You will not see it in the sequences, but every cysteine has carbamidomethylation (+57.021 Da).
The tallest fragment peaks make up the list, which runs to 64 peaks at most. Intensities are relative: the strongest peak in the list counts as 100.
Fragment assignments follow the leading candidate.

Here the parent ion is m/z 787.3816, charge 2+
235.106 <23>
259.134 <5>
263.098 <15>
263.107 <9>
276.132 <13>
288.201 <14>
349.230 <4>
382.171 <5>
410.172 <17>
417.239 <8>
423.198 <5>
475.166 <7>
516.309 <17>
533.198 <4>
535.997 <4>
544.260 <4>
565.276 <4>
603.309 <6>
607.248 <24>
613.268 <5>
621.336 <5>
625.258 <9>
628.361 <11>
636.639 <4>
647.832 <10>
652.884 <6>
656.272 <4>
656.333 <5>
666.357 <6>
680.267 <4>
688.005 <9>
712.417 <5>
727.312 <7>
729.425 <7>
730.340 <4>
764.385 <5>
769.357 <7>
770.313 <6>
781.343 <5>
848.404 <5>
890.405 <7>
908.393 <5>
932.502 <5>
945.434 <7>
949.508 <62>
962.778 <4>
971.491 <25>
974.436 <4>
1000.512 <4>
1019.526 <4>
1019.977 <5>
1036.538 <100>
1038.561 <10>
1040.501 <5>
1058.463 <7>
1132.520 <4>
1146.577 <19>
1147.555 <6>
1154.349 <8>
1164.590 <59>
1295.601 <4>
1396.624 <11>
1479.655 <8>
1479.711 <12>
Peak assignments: y2 (288.201), y3 (417.239), y4 (516.309), y6 (729.425), y8 (949.508), y9 (1036.538), y10 (1164.590), y11²⁺ (656.333), b2 (263.107), b3 (410.172), b5 (625.258), b9 (1058.463), y8-NH3 (932.502), y9-NH3 (1019.526), y10-H2O (1146.577), y10-NH3 (1147.555), y11-NH3²⁺ (647.832), b5-H2O (607.248), b6-H2O (770.313), a2 (235.106), a3 (382.171), internal FQ (276.132), internal FFQ (423.198)
Proposed sequence: DFFQSYGNVVELR - almost certain, 99%
Modified residues: none
Molecular formula: C72H104N18O22
Calculated monoisotopic mass: 1572.7573 Da
Precursor mass error: -5.5 ppm
Explained intensity: 62%
Bonds covered: 8 of 12
Protein's organism: Homo sapiens
Measured neutral mass: 1572.749 Da
Order not fixed by the main ion series: D1-F2, Y6-G7, N8-V9, L12-R13

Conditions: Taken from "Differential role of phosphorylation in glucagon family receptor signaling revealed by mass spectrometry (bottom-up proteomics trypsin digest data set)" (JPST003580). The sample was obtained from Homo sapiens. Recorded for this sample: strain: FreeStyle 293-F; material: cells; treatment: glucagon (1-29); dose: 1 µM; time: 10 min. Digestion of the proteins employed trypsin.